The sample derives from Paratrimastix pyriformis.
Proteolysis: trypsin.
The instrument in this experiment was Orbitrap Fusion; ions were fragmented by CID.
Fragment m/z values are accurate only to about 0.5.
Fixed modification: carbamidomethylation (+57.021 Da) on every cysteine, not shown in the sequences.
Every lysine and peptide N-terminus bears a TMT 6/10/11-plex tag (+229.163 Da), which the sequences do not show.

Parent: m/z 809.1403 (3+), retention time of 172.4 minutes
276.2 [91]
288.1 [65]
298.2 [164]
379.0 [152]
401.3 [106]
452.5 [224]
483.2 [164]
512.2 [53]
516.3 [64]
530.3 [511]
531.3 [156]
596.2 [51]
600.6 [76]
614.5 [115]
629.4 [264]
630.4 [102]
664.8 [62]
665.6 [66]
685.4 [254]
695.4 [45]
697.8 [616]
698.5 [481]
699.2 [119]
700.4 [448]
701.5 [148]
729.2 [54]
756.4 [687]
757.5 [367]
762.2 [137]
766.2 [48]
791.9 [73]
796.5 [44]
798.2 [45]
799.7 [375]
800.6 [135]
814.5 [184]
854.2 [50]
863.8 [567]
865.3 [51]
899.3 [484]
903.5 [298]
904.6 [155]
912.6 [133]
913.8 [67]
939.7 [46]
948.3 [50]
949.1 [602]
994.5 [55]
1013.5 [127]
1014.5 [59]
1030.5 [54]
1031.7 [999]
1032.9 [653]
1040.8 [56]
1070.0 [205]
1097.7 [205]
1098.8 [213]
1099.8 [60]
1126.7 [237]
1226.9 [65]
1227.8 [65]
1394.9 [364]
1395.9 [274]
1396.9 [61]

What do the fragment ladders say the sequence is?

Precursor record: m/z 809.1403 | charge 3+ | neutral mass 2424.399 Da.

y series read C-terminus first; origin at water plus a proton (19.018):
y2 288.1: +269.1 = possibly L/I + R (order not shown)
y3 401.3: +113.2 = L/I
y4 530.3: +129.0 = E
y5 629.4: +99.1 = V
y6 700.4: +71.0 = A
y7 799.7: +99.3 = V
y8 912.6: +112.9 = L/I
y9 1040.8: +128.2 = Q
y10 1097.7: +56.9 = G
y11 1226.9: +129.2 = E
y13 1394.9: +168.0 = possibly A + P (order not shown)
Difference between MH+ and the last y ion: 1030.5 = a stretch that the mass alone does not identify

b ions in order from the N-terminus, measured from a proton (1.007):
b ion 614.5: +613.5 = a stretch that the mass alone does not identify
b ion 685.4: +70.9 = A
b ion 756.4: +71.0 = A
b ion 903.5: +147.1 = F
b ion 1031.7: +128.2 = Q

These steps get as far as {613.5}AAFQ{168.0}EGQLVAVEL{269.1}, leaving the gaps open. Each L may be isoleucine.

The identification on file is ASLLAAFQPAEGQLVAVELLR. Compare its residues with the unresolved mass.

613.5 = [TMT6plex]-ASLL (calculated 613.400)
168.0 = PA (calculated 168.090)
269.1 = LR (calculated 269.185)
Peptide mass: 2424.394 Da (calculated).

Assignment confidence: 0.99
Peak labels:
288.1 y2
401.3 y3
452.5 b7++
516.3 b8++
530.3 y4
531.3 y4 iso1
600.6 b10++
614.5 b4
629.4 y5
630.4 y5 iso1
664.8 b11++
685.4 b5
697.8 y13++
700.4 y6
701.5 y6 iso1
756.4 b6
762.2 y14++
799.7 y7
800.6 y7 iso1
863.8 b15++
899.3 b16++
903.5 b7
904.6 b7 iso1
912.6 y8
913.8 y8 iso1
939.7 b17-H2O++
1013.5 b18++ or b8-H2O
1031.7 b8
1032.9 b8 iso1
1040.8 y9
1070.0 b19++
1097.7 y10
1226.9 y11
1394.9 y13
1395.9 y13 iso1